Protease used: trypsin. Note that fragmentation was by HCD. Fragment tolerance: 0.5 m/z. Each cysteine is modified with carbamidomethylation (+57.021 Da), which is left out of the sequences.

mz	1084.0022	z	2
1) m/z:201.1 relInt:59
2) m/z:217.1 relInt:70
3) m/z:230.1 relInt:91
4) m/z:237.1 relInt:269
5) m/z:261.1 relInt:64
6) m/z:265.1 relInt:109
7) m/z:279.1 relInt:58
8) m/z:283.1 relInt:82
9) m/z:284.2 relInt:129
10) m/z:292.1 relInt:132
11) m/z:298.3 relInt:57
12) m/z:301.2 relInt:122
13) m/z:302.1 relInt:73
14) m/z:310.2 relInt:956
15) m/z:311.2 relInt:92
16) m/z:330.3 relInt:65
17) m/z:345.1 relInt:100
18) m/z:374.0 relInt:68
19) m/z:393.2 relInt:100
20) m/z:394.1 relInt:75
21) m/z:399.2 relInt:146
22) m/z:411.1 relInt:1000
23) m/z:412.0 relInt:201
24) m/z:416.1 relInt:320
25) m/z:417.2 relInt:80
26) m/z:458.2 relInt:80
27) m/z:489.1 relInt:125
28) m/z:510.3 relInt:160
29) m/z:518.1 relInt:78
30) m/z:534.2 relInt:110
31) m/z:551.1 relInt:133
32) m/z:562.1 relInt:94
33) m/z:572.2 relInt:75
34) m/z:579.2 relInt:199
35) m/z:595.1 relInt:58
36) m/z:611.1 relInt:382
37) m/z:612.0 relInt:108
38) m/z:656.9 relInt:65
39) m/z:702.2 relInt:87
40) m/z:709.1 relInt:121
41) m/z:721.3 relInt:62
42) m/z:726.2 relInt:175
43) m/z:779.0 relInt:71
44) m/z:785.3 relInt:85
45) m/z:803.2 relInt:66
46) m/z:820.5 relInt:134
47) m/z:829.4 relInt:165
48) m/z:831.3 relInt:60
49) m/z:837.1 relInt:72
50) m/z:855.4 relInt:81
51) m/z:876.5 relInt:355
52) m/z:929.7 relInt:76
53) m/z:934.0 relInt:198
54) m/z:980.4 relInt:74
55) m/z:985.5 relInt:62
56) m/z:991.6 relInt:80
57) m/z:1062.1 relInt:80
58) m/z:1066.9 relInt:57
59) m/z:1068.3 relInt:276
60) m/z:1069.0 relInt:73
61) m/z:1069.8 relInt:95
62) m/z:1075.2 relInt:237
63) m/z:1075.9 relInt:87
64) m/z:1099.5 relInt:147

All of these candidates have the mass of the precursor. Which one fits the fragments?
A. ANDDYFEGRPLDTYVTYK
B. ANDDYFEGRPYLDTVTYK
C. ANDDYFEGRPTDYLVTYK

B, peptide ANDDYFEGRPYLDTVTYK. Count of matched b and y ions: 17 for A, 19 for B and 17 for C.

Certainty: secure
Ion assignments: b3-H2O = 283.1; b3-NH3 = 284.2; y2-H2O = 292.1; b3 = 301.2; y2 = 310.2; y3-H2O = 393.2; b4-NH3 = 399.2; y3 = 411.1; y3 13C = 412.0; b4 = 416.1; b4 13C = 417.2; y4 = 510.3; a5 = 551.1; b5-NH3 = 562.1; b5 = 579.2; y5 = 611.1; y5 13C = 612.0; y11 2+ = 656.9; b6-NH3 = 709.1; b6 = 726.2; b14 2+ = 829.4; b7-H2O = 837.1; b7 = 855.4; y14 2+ = 876.5; y15 2+ = 934.0; y8-NH3 = 985.5; y16 2+ = 991.6; b9 = 1068.3; prec-H2O 2+ = 1075.2; y9 = 1099.5